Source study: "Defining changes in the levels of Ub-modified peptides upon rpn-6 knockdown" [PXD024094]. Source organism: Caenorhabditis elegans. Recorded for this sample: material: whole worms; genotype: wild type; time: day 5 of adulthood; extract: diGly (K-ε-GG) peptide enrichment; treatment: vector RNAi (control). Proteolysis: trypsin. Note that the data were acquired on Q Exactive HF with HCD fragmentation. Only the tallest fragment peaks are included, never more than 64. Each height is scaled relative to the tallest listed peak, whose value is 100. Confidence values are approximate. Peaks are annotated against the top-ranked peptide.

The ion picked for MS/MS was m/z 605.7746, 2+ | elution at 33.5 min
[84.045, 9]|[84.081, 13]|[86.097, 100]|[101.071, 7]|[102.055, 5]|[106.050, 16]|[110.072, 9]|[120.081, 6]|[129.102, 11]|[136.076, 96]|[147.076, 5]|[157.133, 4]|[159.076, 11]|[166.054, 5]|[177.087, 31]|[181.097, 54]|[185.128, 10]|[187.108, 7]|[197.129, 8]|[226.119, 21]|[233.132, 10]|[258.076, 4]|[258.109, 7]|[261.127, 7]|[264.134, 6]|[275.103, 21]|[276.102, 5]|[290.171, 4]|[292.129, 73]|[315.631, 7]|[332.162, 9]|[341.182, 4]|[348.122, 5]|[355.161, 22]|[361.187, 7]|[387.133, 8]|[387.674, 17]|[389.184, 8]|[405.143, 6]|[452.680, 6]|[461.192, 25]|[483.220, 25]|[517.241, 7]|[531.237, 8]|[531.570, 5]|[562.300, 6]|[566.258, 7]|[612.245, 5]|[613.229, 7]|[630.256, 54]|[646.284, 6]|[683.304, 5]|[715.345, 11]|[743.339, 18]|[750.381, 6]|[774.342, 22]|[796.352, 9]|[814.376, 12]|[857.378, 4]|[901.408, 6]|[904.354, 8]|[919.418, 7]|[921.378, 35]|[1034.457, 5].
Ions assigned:
106.050  y1
177.087  y2
290.171  y3
919.418  y8
292.129  b2
389.184  b3
517.241  b4
646.284  b5
774.342  b6
921.378  b7
1034.457  b8
159.076  y2-H2O
901.408  y8-H2O
275.103  b2-NH3
857.378  b7-CH4SO
904.354  b7-NH3
264.134  a2
361.187  a3
157.133  IA-CO internal
185.128  IA internal
226.119  QP internal
233.132  M(ox)I-CO internal
258.109  QE internal
261.127  M(ox)I internal
276.102  QM(ox) internal
332.162  M(ox)IA internal
355.161  PQE internal
387.133  EQM(ox)-H2O internal
405.143  EQM(ox) internal
483.220  QPQE internal
630.256  PQEQM(ox) internal
743.339  PQEQM(ox)I internal
84.045  imm E-H2O
86.097  imm L/I
101.071  imm Q
102.055  imm E
136.076  imm Y
What it could be:
* YQPQEQM(ox)IAS | firm, 99%
Calculated mass: 1209.5336 Da
Share of listed intensity explained: 72%
Cleavages seen: 8 of 9
Specificity: one end was not made by the enzyme